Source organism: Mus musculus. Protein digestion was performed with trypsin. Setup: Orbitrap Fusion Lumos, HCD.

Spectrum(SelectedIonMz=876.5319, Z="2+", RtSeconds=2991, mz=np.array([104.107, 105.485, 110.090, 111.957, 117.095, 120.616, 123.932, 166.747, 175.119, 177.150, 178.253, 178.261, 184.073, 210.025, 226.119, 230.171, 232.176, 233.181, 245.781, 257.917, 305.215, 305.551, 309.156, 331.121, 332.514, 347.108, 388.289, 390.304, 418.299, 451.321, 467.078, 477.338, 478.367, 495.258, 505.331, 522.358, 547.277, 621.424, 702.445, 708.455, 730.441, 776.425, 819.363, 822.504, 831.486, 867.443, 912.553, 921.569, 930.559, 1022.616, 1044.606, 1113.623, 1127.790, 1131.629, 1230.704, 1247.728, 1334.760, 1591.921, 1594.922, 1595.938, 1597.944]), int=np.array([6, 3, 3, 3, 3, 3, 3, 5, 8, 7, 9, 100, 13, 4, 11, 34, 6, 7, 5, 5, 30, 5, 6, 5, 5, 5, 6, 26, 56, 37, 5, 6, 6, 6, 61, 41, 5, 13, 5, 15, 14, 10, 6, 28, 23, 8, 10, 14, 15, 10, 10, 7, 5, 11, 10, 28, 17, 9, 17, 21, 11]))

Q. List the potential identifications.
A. [+304.2071]-LSPQTVNSVAK[+304.2071] (confidence 99%)

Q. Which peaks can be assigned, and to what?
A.
y1 451.321
y2 522.358
y3 621.424
y4 708.455
y5 822.504
y6 921.569
y7 1022.616
y9 1247.728
y10 1334.760
b1 418.299
b2 505.331
b4 730.441
b5 831.486
b6 930.559
b7 1044.606
b8 1131.629
b9 1230.704
b6-H2O 912.553
b8-H2O 1113.623
a1 390.304
a2 477.338
a4 702.445
PQ internal 226.119
intact tag 305.215

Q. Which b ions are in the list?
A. b1, b2, b4, b5, b6, b7, b8 and b9.

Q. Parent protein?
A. Sorcin (Sri, Q6P069), residues 136 to 146.